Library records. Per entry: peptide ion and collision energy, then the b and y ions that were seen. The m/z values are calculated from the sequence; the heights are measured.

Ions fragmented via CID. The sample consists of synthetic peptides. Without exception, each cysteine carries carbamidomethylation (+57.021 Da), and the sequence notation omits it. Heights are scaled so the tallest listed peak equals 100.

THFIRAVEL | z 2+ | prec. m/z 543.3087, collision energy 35
239.114 48 b(2)
250.137 1 b(4)^2
261.145 3 y(2)
328.187 1 b(5)^2
350.721 1 y(6)^2
360.213 1 y(3)
363.706 4 b(6)^2
386.182 20 b(3)
413.240 18 b(7)^2
424.255 1 y(7)^2
431.250 1 y(4)
477.761 88 b(8)^2
492.785 22 y(8)^2
499.266 7 b(4)
587.351 10 y(5)
655.367 2 b(5)
700.435 25 y(6)
726.405 4 b(6)
825.473 23 b(7)
847.504 100 y(7)
954.516 6 b(8)

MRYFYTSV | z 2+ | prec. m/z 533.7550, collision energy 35
205.118 54 y(2)
288.149 12 b(2)
306.166 18 y(3)
381.176 1 b(5)^2
431.699 10 b(6)^2
451.212 7 b(3)
468.235 1 y(7)^2
469.229 19 y(4)
475.215 80 b(7)^2
598.281 26 b(4)
616.298 2 y(5)
761.344 43 b(5)
779.361 10 y(6)
862.392 100 b(6)
935.462 1 y(7)
949.424 43 b(7)

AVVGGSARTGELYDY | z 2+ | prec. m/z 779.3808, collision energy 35
270.181 3 b(3)
297.108 16 y(2)
327.203 1 b(4)
349.701 1 b(8)^2
384.224 1 b(5)
400.225 1 b(9)^2
460.171 20 y(3)
471.256 3 b(6)
493.257 5 b(11)^2
542.293 3 b(7)
549.799 21 b(12)^2
573.255 18 y(4)
587.772 1 y(10)^2
616.283 2 y(11)^2
631.330 26 b(13)^2
644.794 9 y(12)^2
688.844 100 b(14)^2
694.328 57 y(13)^2
698.394 20 b(8)
702.298 3 y(5)
743.862 1 y(14)^2
759.320 5 y(6)
799.442 10 b(9)
856.464 9 b(10)
860.367 14 y(7)
985.506 37 b(11)
1016.468 12 y(8)
1087.505 7 y(9)
1098.590 60 b(12)
1174.537 5 y(10)
1231.559 7 y(11)
1261.654 35 b(13)
1288.580 14 y(12)
1376.680 2 b(14)
1387.649 3 y(13)

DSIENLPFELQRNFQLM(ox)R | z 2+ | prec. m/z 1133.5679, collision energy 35
316.150 1 b(3)
322.154 1 y(2)
435.238 1 y(3)
445.193 1 b(4)
559.236 3 b(5)
563.297 1 y(4)
611.330 6 y(9)^2
672.320 11 b(6)
710.365 3 y(5)
721.867 1 b(12)^2
749.385 1 y(11)^2
769.373 1 b(7)
778.889 1 b(13)^2
824.408 6 y(6)
852.423 1 b(14)^2
911.475 19 y(14)^2
916.441 4 b(8)
916.452 4 b(15)^2
975.996 3 y(15)^2
980.509 2 y(7)
1032.538 5 y(16)^2
1076.054 100 y(17)^2
1108.568 2 y(8)
1158.568 10 b(10)
1221.652 11 y(9)
1286.626 2 b(11)
1350.695 1 y(10)
1442.727 8 b(12)
1497.763 3 y(11)
1556.770 5 b(13)
1594.816 1 y(12)
1703.839 3 b(14)
1707.900 1 y(13)
1831.897 4 b(15)
1944.981 3 b(16)

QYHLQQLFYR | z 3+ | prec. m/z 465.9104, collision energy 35
175.119 7 y(1)
215.098 20 b(3)^2
243.129 11 y(3)^2
271.640 2 b(4)^2
292.129 1 b(2)
299.671 6 y(4)^2
335.669 10 b(5)^2
338.182 22 y(2)
363.700 6 y(5)^2
399.698 16 b(6)^2
427.730 9 y(6)^2
429.188 5 b(3)
484.272 7 y(7)^2
485.251 100 y(3)
529.775 4 b(8)^2
542.272 14 b(4)
552.801 3 y(8)^2
598.335 36 y(4)
611.306 1 b(9)^2
634.333 5 y(9)^2
670.331 12 b(5)
726.393 20 y(5)
798.389 7 b(6)
854.452 1 y(6)
911.473 1 b(7)
967.536 1 y(7)
1058.542 1 b(8)

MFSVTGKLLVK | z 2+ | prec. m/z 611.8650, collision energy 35
246.181 7 y(2)
279.116 22 b(2)
329.237 1 y(6)^2
359.265 6 y(3)
366.148 17 b(3)
376.194 1 b(7)^2
379.760 9 y(7)^2
429.295 7 y(8)^2
432.736 4 b(8)^2
465.217 2 b(4)
472.811 66 y(9)^2
489.278 2 b(9)^2
538.812 2 b(10)^2
546.345 50 y(10)^2
566.264 5 b(5)
600.444 5 y(5)
623.286 1 b(6)
657.466 46 y(6)
751.381 4 b(7)
758.513 100 y(7)
857.582 29 y(8)
864.465 11 b(8)
944.614 97 y(9)
977.549 20 b(9)
1076.617 30 b(10)
1091.682 12 y(10)

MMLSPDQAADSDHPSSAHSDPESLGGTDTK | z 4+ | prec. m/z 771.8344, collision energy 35
248.160 1 y(2)
261.132 1 y(5)^2
263.088 7 b(2)
346.185 1 y(7)^2
363.187 1 y(3)
376.172 6 b(3)
454.222 1 y(9)^2
463.204 6 b(4)
464.235 1 y(4)
472.220 1 y(14)^3
501.230 1 y(15)^3
502.748 2 y(10)^2
521.257 1 y(5)
530.241 1 y(16)^3
560.257 1 b(5)
560.262 1 y(11)^2
578.278 1 y(6)
603.778 1 y(12)^2
608.278 1 y(18)^3
626.930 1 b(18)^3
646.621 1 y(19)^3
655.940 1 b(19)^3
672.307 1 y(13)^2
675.631 3 y(20)^3
691.362 1 y(7)
694.283 6 b(20)^3
700.284 1 b(13)^2
707.826 6 y(14)^2
737.653 2 y(22)^3
748.811 1 b(14)^2
751.342 2 y(15)^2
761.332 2 y(23)^3
778.394 1 y(8)
794.858 1 y(16)^2
798.658 2 b(23)^3
803.343 1 b(7)
835.843 1 b(16)^2
842.360 1 y(25)^3
843.384 4 y(17)^2
855.360 1 b(25)^3
874.367 1 b(26)^3
874.380 1 b(8)
903.722 100 y(27)^3
907.437 1 y(9)
908.050 1 b(27)^3
911.914 3 y(18)^2
939.891 1 b(18)^2
945.417 1 b(9)
969.427 1 y(19)^2
980.075 1 b(29)^3
983.407 1 b(19)^2
985.097 12 y(29)^3
1004.490 9 y(10)
1012.943 4 y(20)^2
1040.920 2 b(20)^2
1060.444 1 b(10)
1070.457 1 y(21)^2
1089.447 1 b(21)^2
1119.516 1 y(11)
1141.494 1 y(23)^2
1153.968 1 b(22)^2
1197.484 1 b(23)^2
1205.523 1 y(24)^2
1206.548 1 y(12)
1262.503 1 b(12)
1311.563 1 y(26)^2
1355.079 1 y(27)^2
1496.614 1 b(14)
1588.708 1 y(16)

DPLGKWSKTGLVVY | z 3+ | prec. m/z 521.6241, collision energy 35
182.081 26 y(1)
213.087 1 b(2)
256.147 1 b(5)^2
281.150 12 y(2)
326.171 4 b(3)
349.187 1 b(6)^2
380.218 1 y(3)
383.193 2 b(4)
390.237 1 y(7)^2
392.703 1 b(7)^2
456.751 1 b(8)^2
493.302 1 y(4)
511.287 1 b(5)
526.792 1 y(9)^2
590.840 1 y(10)^2
592.327 3 b(11)^2
619.351 2 y(11)^2
641.861 75 b(12)^2
651.371 1 y(6)
691.396 100 b(13)^2
697.367 1 b(6)
724.419 1 y(13)^2
779.466 1 y(7)
784.399 6 b(7)
866.498 1 y(8)
912.494 1 b(8)
1013.541 1 b(9)
1052.578 1 y(9)
1070.563 1 b(10)
1183.647 1 b(11)
1237.694 1 y(11)

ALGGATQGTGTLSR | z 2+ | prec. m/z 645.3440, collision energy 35
185.128 1 b(2)
242.150 3 b(3)
262.151 13 y(2)
299.171 2 b(4)
370.208 16 b(5)
375.235 15 y(3)
410.220 1 y(8)^2
460.743 6 y(9)^2
471.256 9 b(6)
476.283 10 y(4)
496.262 2 y(10)^2
524.773 4 y(11)^2
533.304 39 y(5)
553.283 73 y(12)^2
599.315 25 b(7)
609.826 7 y(13)^2
634.352 18 y(6)
656.336 3 b(8)
691.373 100 y(7)
757.384 13 b(9)
814.405 3 b(10)
819.432 47 y(8)
915.453 5 b(11)
920.480 69 y(9)
991.517 10 y(10)
1028.537 9 b(12)
1048.538 9 y(11)
1105.560 25 y(12)
1115.569 6 b(13)